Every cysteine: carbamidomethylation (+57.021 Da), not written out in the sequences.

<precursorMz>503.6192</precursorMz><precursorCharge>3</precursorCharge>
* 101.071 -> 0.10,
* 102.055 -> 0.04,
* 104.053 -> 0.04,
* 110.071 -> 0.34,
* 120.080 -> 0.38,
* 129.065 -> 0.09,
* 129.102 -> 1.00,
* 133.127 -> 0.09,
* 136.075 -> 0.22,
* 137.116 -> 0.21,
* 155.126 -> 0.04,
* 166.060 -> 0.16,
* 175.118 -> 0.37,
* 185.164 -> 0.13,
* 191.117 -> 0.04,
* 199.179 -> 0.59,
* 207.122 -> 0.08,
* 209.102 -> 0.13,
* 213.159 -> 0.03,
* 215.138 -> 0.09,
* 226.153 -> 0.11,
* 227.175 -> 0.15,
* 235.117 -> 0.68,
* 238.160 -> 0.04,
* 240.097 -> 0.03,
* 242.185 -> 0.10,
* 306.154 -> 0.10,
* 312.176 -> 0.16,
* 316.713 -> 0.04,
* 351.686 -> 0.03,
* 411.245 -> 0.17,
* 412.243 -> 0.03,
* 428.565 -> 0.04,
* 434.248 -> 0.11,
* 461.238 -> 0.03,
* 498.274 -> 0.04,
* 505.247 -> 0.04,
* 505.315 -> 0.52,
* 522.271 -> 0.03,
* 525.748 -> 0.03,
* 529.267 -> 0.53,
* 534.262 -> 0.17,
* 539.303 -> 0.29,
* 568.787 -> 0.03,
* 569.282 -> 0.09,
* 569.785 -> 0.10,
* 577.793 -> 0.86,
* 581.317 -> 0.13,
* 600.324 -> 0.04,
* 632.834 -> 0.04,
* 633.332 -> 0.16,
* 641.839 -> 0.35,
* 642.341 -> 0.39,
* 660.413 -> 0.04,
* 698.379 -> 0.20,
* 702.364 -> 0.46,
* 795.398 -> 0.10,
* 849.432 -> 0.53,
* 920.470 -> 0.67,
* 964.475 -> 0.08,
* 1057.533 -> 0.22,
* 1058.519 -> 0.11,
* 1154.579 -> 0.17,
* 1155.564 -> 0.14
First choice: ILKPHAFYQVHR, probability 0.99
Formula: C72H109N21O15; Calculated mass: 1507.8412 Da; Error: -3.6 ppm; Matched intensity: 71%; From protein: Nuclear factor of activated T-cells, cytoplasmic 2 (NFATC2, Q13469); Taxon: Homo sapiens; Order not fixed by the main ion series: none
Fragment ions:
immonium Q	101.071
immonium H	110.071
immonium F	120.080
immonium Y	136.075
y1+	175.118
a2+	199.179
int. PH-CO	207.122
int. HA	209.102
int. KP	226.153
b2+	227.175
int. PH	235.117
int. LK	242.185
int. PHA	306.154
y2+	312.176
y5++	351.686
y3+	411.245
int. KPHA	434.248
y4-NH3+	522.271
y8++	529.267
y4+	539.303
y9-NH3++	569.282
y9-NH3++ iso1	569.785
y9++	577.793
y10-NH3++	633.332
y10++	641.839
y10++ iso1	642.341
b6+	660.413
y11++	698.379
y5+	702.364
y6+	849.432
y7+	920.470
y8+	1057.533
y9+	1154.579

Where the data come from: The sample is from Homo sapiens. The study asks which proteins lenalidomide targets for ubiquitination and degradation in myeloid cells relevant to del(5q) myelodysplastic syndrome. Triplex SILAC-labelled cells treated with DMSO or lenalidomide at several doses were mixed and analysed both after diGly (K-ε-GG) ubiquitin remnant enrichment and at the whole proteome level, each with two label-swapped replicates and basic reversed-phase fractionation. Experimental condition: extract: whole proteome; method: triplex SILAC (light/medium/heavy), basic reversed-phase fractionation, Q Exactive; silac mix: light lenalidomide 1 uM, medium lenalidomide 10 uM, heavy DMSO; fraction: 22. The proteins underwent trypsin digestion. Fragmentation was done with HCD.